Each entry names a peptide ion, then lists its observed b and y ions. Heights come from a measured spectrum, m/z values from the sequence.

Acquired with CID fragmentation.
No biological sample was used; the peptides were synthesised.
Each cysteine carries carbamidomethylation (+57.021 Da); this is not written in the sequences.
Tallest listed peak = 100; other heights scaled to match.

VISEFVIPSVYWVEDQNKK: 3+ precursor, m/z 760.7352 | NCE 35
-----
259.158;1 "y4^2"
275.208;1 "y2"
300.192;1 "b3"
381.193;1 "y6^2"
389.251;1 "y3"
429.234;1 "b4"
517.309;2 "y4"
576.303;5 "b5"
605.299;1 "y9^2"
632.336;2 "y5"
675.371;4 "b6"
698.349;3 "y11^2"
746.875;12 "y12^2"
788.455;2 "b7"
803.417;20 "y13^2"
852.951;34 "y14^2"
860.447;2 "y7"
885.508;1 "b8"
926.486;31 "y15^2"
972.540;1 "b9"
991.007;10 "y16^2"
1034.523;100 "y17^2"
1046.526;2 "y8"
1067.546;4 "b18^2"
1071.609;1 "b10"
1209.590;1 "y9"
1308.658;1 "y10"
1395.690;1 "y11"
1492.743;1 "y12"
1605.827;1 "y13"
-----

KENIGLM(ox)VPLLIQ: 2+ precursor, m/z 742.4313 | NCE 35
-----
258.145;3 "b2"
260.160;15 "y2"
328.192;1 "b6^2"
372.188;3 "b3"
373.245;4 "y3"
451.244;1 "b8^2"
485.272;7 "b4"
486.329;6 "y4"
542.293;7 "b5"
556.313;5 "b10^2"
583.381;45 "y5"
612.855;19 "b11^2"
655.377;29 "b6"
669.397;100 "b12^2"
682.450;18 "y6"
802.413;8 "b7"
829.485;9 "y7"
901.481;24 "b8"
942.569;4 "y8"
998.534;8 "b9"
999.591;13 "y9"
1111.618;8 "b10"
1112.675;14 "y10"
1224.702;23 "b11"
1226.718;4 "y11"
1337.786;28 "b12"
1355.760;1 "y12"
-----

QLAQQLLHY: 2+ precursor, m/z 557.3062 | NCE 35
-----
182.081;10 "y1"
242.150;17 "b2"
273.158;3 "y4^2"
313.187;21 "b3"
319.140;100 "y2"
401.216;31 "y6^2"
432.224;67 "y3"
436.735;43 "y7^2"
441.246;11 "b4"
466.769;40 "b8^2"
493.277;3 "y8^2"
545.308;62 "y4"
569.304;3 "b5"
673.367;92 "y5"
682.388;5 "b6"
795.472;12 "b7"
801.425;27 "y6"
872.462;64 "y7"
932.531;4 "b8"
985.547;2 "y8"
-----

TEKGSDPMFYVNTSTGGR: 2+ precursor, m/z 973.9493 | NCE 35
-----
289.162;1 "y3"
359.193;1 "b3"
390.210;1 "y4"
416.214;1 "b4"
477.242;2 "y5"
497.221;1 "b9^2"
503.246;2 "b5"
551.270;1 "y10^2"
578.289;3 "y6"
618.273;33 "b6"
628.287;1 "b11^2"
665.316;1 "y12^2"
685.308;1 "b12^2"
692.332;8 "y7"
715.326;1 "b7"
722.830;1 "y13^2"
766.346;1 "y14^2"
779.348;1 "b14^2"
791.401;8 "y8"
829.872;1 "b15^2"
846.366;3 "b8"
858.904;25 "y16^2"
886.893;2 "b17^2"
923.425;2 "y17^2"
954.464;12 "y9"
993.435;3 "b9"
1101.532;7 "y10"
1156.498;3 "b10"
1232.573;2 "y11"
1255.566;4 "b11"
1329.626;100 "y12"
1369.609;1 "b12"
1444.653;5 "y13"
1470.657;1 "b13"
1531.685;2 "y14"
1557.689;1 "b14"
1588.706;11 "y15"
1658.737;1 "b15"
1715.758;1 "b16"
1716.801;1 "y16"
1772.780;1 "b17"
-----

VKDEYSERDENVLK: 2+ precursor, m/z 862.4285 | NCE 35
-----
260.197;6 "y2"
343.198;8 "b3"
359.265;4 "y3"
426.193;1 "b7^2"
472.240;4 "b4"
473.308;12 "y4"
504.243;1 "b8^2"
545.280;1 "y9^2"
561.757;2 "b9^2"
602.351;31 "y5"
626.812;6 "y10^2"
635.304;5 "b5"
683.299;19 "b11^2"
691.333;52 "y11^2"
717.378;11 "y6"
722.336;3 "b6"
732.834;63 "b12^2"
748.847;39 "y12^2"
789.376;100 "b13^2"
812.894;4 "y13^2"
851.378;8 "b7"
873.479;14 "y7"
1002.521;3 "y8"
1007.479;8 "b8"
1089.553;12 "y9"
1122.506;55 "b9"
1251.549;20 "b10"
1252.617;20 "y10"
1365.592;11 "b11"
1381.659;10 "y11"
1464.660;34 "b12"
1496.686;9 "y12"
1577.744;13 "b13"
1624.781;1 "y13"
-----

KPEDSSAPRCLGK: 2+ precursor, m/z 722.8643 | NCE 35
-----
204.134;1 "y2"
226.155;3 "b2"
317.218;1 "y3"
355.198;3 "b3"
358.167;1 "b7^2"
401.224;1 "y7^2"
470.225;13 "b4"
477.249;2 "y4"
484.743;1 "b9^2"
488.256;2 "y9^2"
545.769;3 "y10^2"
557.257;3 "b5"
564.759;1 "b10^2"
610.290;11 "y11^2"
621.301;4 "b11^2"
633.350;1 "y5"
644.289;3 "b6"
649.812;24 "b12^2"
658.817;100 "y12^2"
715.326;30 "b7"
730.403;10 "y6"
801.440;5 "y7"
812.378;1 "b8"
888.472;6 "y8"
968.480;2 "b9"
975.504;23 "y9"
1090.531;14 "y10"
1128.510;1 "b10"
1219.574;9 "y11"
1241.594;1 "b11"
1298.616;2 "b12"
1316.626;8 "y12"
-----

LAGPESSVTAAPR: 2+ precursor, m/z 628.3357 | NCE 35
-----
175.119;1 "y1"
185.128;2 "b2"
242.150;2 "b3"
272.172;32 "y2"
339.203;1 "b4"
343.209;40 "y3"
351.201;1 "y7^2"
414.246;21 "y4"
459.238;1 "y9^2"
468.245;6 "b5"
507.764;63 "y10^2"
515.294;54 "y5"
536.275;100 "y11^2"
555.277;6 "b6"
571.794;19 "y12^2"
614.362;24 "y6"
642.309;3 "b7"
701.394;31 "y7"
741.378;8 "b8"
788.426;30 "y8"
842.425;5 "b9"
913.463;13 "b10"
917.469;6 "y9"
984.500;17 "b11"
1014.521;8 "y10"
1071.543;22 "y11"
1081.552;1 "b12"
1142.580;1 "y12"
-----

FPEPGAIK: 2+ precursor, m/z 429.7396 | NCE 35
-----
147.113;3 "y1"
243.158;1 "y5^2"
245.128;11 "b2"
260.197;6 "y2"
307.679;1 "y6^2"
331.234;1 "y3"
356.205;100 "y7^2"
374.171;15 "b3"
388.255;2 "y4"
471.224;1 "b4"
485.308;33 "y5"
528.245;1 "b5"
599.282;4 "b6"
614.351;24 "y6"
711.404;15 "y7"
712.366;13 "b7"
-----

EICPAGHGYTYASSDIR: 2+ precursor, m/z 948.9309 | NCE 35
-----
288.203;43 "y2"
403.165;7 "b3"
403.230;7 "y3"
456.725;1 "y8^2"
490.262;4 "y4"
493.213;1 "b9^2"
500.217;1 "b4"
538.256;2 "y9^2"
571.254;4 "b5"
577.294;13 "y5"
625.269;3 "b11^2"
628.276;3 "b6"
635.297;8 "y11^2"
648.331;49 "y6"
699.326;5 "y13^2"
704.304;3 "b13^2"
747.820;93 "b14^2"
747.852;93 "y14^2"
765.335;27 "b7"
805.333;4 "b15^2"
811.394;18 "y7"
822.356;8 "b8"
827.868;100 "y15^2"
861.875;4 "b16^2"
884.410;58 "y16^2"
912.442;34 "y8"
985.420;11 "b9"
1075.505;17 "y9"
1086.467;4 "b10"
1132.527;92 "y10"
1249.531;8 "b11"
1269.586;31 "y11"
1320.568;12 "b12"
1326.607;34 "y12"
1397.644;5 "y13"
1407.600;4 "b13"
1494.632;50 "b14"
1494.697;50 "y14"
1609.659;63 "b15"
1654.728;3 "y15"
1722.743;5 "b16"
1767.812;1 "y16"
-----

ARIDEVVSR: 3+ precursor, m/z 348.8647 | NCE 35
-----
171.118;1 "b3^2"
175.119;4 "y1"
181.113;15 "y3^2"
228.146;3 "b2"
228.632;3 "b4^2"
230.648;12 "y4^2"
262.151;34 "y2"
293.153;10 "b5^2"
295.169;1 "y5^2"
341.230;2 "b3"
342.687;3 "b6^2"
361.219;100 "y3"
392.222;24 "b7^2"
409.224;1 "y7^2"
435.738;3 "b8^2"
456.257;5 "b4"
460.288;8 "y4"
487.275;1 "y8^2"
585.299;29 "b5"
589.330;1 "y5"
684.367;14 "b6"
783.436;1 "b7"
-----

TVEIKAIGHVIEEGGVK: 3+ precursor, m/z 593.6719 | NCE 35
-----
201.123;6 "b2"
245.137;1 "y5^2"
246.181;1 "y2"
286.176;1 "b5^2"
309.658;1 "y6^2"
330.166;6 "b3"
360.224;4 "y4"
366.200;5 "y7^2"
378.237;1 "b7^2"
406.747;1 "b8^2"
415.735;4 "y8^2"
443.250;4 "b4"
475.277;16 "b9^2"
484.264;6 "y9^2"
489.267;7 "y5"
512.775;7 "y10^2"
524.811;18 "b10^2"
569.317;8 "y11^2"
571.345;4 "b5"
581.353;28 "b11^2"
604.835;9 "y12^2"
618.309;12 "y6"
642.382;2 "b6"
645.874;4 "b12^2"
668.883;19 "y13^2"
710.396;3 "b13^2"
731.393;40 "y7"
738.906;2 "b14^2"
755.466;4 "b7"
767.417;11 "b15^2"
789.946;100 "y15^2"
812.488;5 "b8"
816.951;5 "b16^2"
830.462;16 "y8"
839.480;5 "y16^2"
949.547;4 "b9"
967.521;1 "y9"
1024.542;3 "y10"
1137.626;1 "y11"
1161.699;1 "b11"
1208.663;1 "y12"
1336.758;1 "y13"
-----